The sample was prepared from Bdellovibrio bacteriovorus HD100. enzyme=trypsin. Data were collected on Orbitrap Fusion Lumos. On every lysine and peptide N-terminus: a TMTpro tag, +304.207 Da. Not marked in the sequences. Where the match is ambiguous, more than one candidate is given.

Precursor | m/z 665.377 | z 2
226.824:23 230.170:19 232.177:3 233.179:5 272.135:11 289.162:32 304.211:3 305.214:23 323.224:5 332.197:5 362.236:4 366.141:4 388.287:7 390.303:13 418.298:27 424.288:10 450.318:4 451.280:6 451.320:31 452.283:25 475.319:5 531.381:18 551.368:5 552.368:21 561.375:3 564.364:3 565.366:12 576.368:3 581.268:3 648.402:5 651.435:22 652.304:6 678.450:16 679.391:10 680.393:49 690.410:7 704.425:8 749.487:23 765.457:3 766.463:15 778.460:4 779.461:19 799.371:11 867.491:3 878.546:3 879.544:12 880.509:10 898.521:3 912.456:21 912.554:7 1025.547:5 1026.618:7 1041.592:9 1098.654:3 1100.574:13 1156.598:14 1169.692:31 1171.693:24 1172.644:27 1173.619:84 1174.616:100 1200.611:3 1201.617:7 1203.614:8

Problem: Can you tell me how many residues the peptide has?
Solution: A total of 8 residues.

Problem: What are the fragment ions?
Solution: 272.14 -> y2-17; 289.16 -> y2; 305.21 -> intact tag; 332.20 -> int(IFA); 390.30 -> a1; 418.30 -> b1; 531.38 -> b2; 581.27 -> y4; 652.30 -> y5; 678.45 -> b3; 749.49 -> b4; 799.37 -> y6; 912.46 -> y7; 912.55 -> b5; 1041.59 -> b6

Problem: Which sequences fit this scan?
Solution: IIFAYENR - high

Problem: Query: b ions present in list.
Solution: b1, b2, b3, b4, b5 and b6.

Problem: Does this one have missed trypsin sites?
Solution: No site was missed.